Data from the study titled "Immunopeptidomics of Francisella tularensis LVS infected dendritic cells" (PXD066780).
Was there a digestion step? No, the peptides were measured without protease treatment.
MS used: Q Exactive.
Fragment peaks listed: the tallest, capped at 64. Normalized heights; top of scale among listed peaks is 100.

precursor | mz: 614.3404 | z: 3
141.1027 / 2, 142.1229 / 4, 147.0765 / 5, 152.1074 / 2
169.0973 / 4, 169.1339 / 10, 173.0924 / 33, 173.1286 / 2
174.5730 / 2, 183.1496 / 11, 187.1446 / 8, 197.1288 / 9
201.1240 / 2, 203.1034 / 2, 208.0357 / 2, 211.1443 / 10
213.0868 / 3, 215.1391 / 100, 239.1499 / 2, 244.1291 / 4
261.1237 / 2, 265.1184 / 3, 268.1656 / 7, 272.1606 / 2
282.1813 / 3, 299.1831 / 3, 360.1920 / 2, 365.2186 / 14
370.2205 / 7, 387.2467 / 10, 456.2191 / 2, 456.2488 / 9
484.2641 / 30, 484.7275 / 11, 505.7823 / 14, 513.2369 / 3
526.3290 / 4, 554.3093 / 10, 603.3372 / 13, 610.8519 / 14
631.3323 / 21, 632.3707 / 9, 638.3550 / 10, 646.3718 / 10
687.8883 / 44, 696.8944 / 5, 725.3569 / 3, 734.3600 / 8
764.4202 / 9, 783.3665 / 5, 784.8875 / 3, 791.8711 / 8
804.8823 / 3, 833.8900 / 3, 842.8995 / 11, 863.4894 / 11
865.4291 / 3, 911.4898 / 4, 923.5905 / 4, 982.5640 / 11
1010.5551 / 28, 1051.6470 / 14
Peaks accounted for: AP-CO internal 141.1027 | AP internal 169.0973 | a2+ 169.1339 | AT internal 173.0924 | PL-CO internal 183.1496 | b2+ 197.1288 | PL internal 211.1443 | y2+ 215.1391 | PY internal 261.1237 | TY internal 265.1184 | y3-H2O+ 268.1656 | PLA internal 282.1813 | b3+ 360.1920 | b8++ 505.7823 | b9++ 554.3093 | b10++ 610.8519 | b11++ 646.3718 | b12-H2O++ 687.8883 | b12++ 696.8944 | PYPRIH internal 764.4202 | b7+ 863.4894 | a8+ 982.5640 | b8+ 1010.5551
Peptide call: VPYPRIHFPLATYAPV
Reliability: 0.99
Intensity explained: 58% | Observed mass: 1839.999 Da